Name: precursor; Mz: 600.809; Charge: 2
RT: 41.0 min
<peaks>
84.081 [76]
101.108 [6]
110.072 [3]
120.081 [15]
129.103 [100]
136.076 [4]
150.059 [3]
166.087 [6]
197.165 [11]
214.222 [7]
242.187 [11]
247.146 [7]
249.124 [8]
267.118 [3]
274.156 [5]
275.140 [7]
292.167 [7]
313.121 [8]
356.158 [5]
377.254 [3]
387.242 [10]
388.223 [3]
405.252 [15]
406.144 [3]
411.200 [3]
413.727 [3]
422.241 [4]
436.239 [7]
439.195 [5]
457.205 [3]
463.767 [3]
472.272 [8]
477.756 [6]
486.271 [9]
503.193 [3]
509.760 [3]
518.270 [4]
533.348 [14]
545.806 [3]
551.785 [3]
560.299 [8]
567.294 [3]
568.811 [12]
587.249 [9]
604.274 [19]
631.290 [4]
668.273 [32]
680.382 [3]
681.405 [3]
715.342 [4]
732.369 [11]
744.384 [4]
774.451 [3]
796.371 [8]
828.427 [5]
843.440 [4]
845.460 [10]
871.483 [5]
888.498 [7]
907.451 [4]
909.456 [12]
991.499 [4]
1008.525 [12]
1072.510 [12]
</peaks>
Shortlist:
1) KYLKPSGNM(ox)F 0.99
Modified residues: oxidation on M9
Molecular formula: C55H85N13O15S
Monoisotopic mass: 1199.6009 Da
Share of listed intensity explained: 58%
Cleavages seen: 7 of 9
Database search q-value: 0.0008
Source protein: Histone-arginine methyltransferase CARM1 (CARM1, Q86X55)
Location: 277-286
Taxon: Homo sapiens
Order taken from the database: P5-G7
Annotated peaks: [(166.087, "y1 +F"), (313.121, "y2 +M(ox)"), (668.273, "y6"), (796.371, "y7 +K"), (909.456, "y8 +L"), (1072.510, "y9 +Y"), (292.167, "b2 +KY"), (405.252, "b3 +L"), (533.348, "b4 +K"), (774.451, "b7 +PSG"), (888.498, "b8 +N"), (518.270, "b9²⁺ +M(ox)"), (249.124, "y2-CH4SO"), (604.274, "y6-CH4SO"), (732.369, "y7-CH4SO"), (845.460, "y8-CH4SO"), (1008.525, "y9-CH4SO"), (274.156, "b2-H2O"), (275.140, "b2-NH3"), (387.242, "b3-H2O"), (388.223, "b3-NH3"), (436.239, "b8-NH3²⁺"), (509.760, "b9-NH3²⁺"), (101.108, "a1"), (377.254, "a3"), (568.811, "precursor-CH4SO²⁺"), (356.158, "internal-PSGN"), (406.144, "internal-SGNM(ox)"), (503.193, "internal-PSGNM(ox)"), (84.081, "imm(K-NH3)"), (120.081, "imm(F)"), (136.076, "imm(Y)")]

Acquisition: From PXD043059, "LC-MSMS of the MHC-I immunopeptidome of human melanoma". The origin of the sample is Homo sapiens. The sample: extract: MHC class I immunoprecipitated peptides. Enzyme: none (no digestion step). Recorded on orbitrap.